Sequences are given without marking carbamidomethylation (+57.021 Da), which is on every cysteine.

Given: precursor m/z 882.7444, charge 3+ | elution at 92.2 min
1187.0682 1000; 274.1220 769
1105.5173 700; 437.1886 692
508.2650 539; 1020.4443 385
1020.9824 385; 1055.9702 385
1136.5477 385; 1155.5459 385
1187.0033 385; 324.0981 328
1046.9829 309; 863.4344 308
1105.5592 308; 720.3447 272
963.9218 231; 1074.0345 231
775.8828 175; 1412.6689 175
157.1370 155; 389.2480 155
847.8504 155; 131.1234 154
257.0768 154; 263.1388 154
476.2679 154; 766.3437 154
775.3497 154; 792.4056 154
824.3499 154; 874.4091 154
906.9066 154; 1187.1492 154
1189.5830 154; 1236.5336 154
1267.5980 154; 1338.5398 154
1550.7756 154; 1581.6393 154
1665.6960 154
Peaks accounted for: 1187.0682 y(21)++, 274.1220 b(2), 1105.5173 y(20)++, 437.1886 b(3), 1055.9702 y(19)++, 324.0981 internal CY, 1046.9829 y(19)-H2O++, 863.4344 y(8), 963.9218 y(17)++, 1412.6689 y(13), 847.8504 b(14)-H2O++, 263.1388 internal YV, 476.2679 y(4), 766.3437 y(14)-H2O++, 775.3497 y(14)++, 792.4056 y(7), 824.3499 y(15)-NH3++
Match: LCYVALDFDHEM(+15.99)TTAAQTSSLEK [90%]
Modified residues: oxidation on M12; Elemental formula: C113H176N28O41S2; Monoisotopic mass: 2645.1989 Da; Share of listed intensity explained: 52%; Cleavages seen: 9 of 22; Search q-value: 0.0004; Species: Fasciola hepatica; Neutral mass: 2645.211 Da; Order not shown by the fragments: L1-C2, A5-L6, D7-D9, E11-A15, Q17-S19, S20-K23

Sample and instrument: Sample source (organism): Fasciola hepatica. Experimental condition: material: extracellular vesicles from excretory-secretory products; time: adult stage, 5 h culture; extract: gravity flow dialysis isolation. Proteins were proteolysed with trypsin.